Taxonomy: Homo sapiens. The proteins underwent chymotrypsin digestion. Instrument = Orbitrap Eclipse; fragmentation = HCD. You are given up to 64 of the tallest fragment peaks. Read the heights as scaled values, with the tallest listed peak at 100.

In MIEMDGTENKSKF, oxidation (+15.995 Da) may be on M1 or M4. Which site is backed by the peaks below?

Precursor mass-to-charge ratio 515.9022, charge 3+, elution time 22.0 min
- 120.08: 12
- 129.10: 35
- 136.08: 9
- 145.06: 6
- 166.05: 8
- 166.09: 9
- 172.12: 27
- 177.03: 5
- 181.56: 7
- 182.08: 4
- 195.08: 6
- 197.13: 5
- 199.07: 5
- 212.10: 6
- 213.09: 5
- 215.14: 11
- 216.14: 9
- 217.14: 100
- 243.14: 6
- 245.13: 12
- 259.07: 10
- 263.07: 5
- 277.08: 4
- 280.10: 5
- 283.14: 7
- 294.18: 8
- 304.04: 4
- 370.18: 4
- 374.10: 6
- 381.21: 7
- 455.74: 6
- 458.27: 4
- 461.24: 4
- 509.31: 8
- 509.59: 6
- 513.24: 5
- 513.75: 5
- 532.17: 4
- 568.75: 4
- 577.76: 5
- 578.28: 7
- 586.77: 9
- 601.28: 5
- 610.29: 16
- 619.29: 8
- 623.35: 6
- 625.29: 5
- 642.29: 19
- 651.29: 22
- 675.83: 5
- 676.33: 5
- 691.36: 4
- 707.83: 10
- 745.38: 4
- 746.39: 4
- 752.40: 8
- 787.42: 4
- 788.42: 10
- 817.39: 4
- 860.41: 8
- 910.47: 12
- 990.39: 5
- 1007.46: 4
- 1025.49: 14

Judged by b2 at 245.13, y11²⁺ at 651.29 and y12²⁺ at 707.83, the fit is to M4 and not to M1. So it is M4: MIEM[Oxidation]DGTENKSKF.

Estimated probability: 99%
Labelled peaks: [(166.09, "y1"), (294.18, "y2"), (381.21, "y3"), (509.31, "y4"), (623.35, "y5"), (752.40, "y6"), (910.47, "y8"), (455.74, "y8²⁺"), (1025.49, "y9"), (513.24, "y9²⁺"), (586.77, "y10²⁺"), (651.29, "y11²⁺"), (707.83, "y12²⁺"), (245.13, "b2"), (577.76, "y10-H2O²⁺"), (619.29, "y11-CH4SO²⁺"), (642.29, "y11-H2O²⁺"), (675.83, "y12-CH4SO²⁺"), (217.14, "a2"), (215.14, "int. IE-CO"), (216.14, "int. KS"), (243.14, "int. IE"), (259.07, "int. EM[Oxidation]-H2O"), (263.07, "int. M[Oxidation]D"), (277.08, "int. EM[Oxidation]"), (458.27, "int. NKSK"), (120.08, "Imm-F"), (676.33, "y12-CH4SO²⁺+i")]